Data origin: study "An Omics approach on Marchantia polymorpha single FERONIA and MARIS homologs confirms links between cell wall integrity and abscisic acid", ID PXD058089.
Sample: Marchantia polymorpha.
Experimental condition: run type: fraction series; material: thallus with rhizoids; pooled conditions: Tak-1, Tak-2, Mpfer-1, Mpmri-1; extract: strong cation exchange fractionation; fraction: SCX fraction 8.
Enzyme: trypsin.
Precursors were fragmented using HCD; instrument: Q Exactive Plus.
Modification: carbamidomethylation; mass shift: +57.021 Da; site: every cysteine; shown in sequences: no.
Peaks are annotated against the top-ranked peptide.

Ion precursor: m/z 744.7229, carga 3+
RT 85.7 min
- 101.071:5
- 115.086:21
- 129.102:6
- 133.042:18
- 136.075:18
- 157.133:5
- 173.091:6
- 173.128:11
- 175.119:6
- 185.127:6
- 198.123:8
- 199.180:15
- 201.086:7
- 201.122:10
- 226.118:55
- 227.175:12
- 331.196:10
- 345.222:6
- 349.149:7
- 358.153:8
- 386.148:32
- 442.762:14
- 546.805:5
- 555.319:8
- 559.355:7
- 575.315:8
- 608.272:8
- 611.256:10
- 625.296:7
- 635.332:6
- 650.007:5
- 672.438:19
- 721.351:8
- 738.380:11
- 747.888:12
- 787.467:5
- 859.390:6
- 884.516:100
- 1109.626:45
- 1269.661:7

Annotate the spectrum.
[(175.119, "y(1) +R"), (345.222, "y(3) +GL"), (559.355, "y(5) +TL"), (672.438, "y(6) +L"), (787.467, "y(7) +D"), (884.516, "y(8) +P"), (442.762, "y(8)^2"), (1109.626, "y(10) +PQ"), (555.319, "y(10)^2"), (1269.661, "y(11) +C"), (635.332, "y(11)^2"), (747.888, "y(13)^2 +PQ"), (227.175, "b(2) +IL"), (575.315, "b(5) +ANY"), (738.380, "b(6) +Y"), (546.805, "y(10)-17^2"), (721.351, "b(6)-17"), (199.180, "a(2)"), (157.133, "internal-LA-28"), (185.127, "internal-LA"), (198.123, "internal-PQ-28"), (226.118, "internal-PQ"), (349.149, "internal-ANY"), (386.148, "internal-PQC"), (611.256, "internal-PQCPQ"), (101.071, "immonium Q"), (133.042, "immonium C(cam)"), (136.075, "immonium Y")]

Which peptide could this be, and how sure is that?
- ILANYYPQCPQPDLTLGLR, almost certain, 99%

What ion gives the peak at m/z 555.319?
At m/z 555.319: y(10)^2, corresponding to the last 10 residues (PQPDLTLGLR), charge 2+.

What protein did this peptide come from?
Fe2OG dioxygenase domain-containing protein (AXG93_4689s1130, A0A176WKE4), residues 220 to 238.